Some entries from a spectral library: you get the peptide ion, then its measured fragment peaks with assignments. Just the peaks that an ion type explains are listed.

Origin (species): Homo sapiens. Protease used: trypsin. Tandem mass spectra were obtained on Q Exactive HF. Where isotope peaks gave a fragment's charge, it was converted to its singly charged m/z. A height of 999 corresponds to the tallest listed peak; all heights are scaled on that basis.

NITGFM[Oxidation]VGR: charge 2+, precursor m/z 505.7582
175.118 156 y1
200.139 848 a2
211.108 33 b2-NH3
228.134 112 b2
232.140 50 y2
311.171 28 b3-H2O
312.155 35 b3-NH3
313.159 36 y5++
329.182 47 b3
331.206 36 y3
478.244 35 y4
561.315 35 y5-CH4SO
618.333 243 y6-CH4SO
682.333 151 y6
719.382 999 y7-CH4SO
783.380 367 y7
Confidence in the match: firm, 99%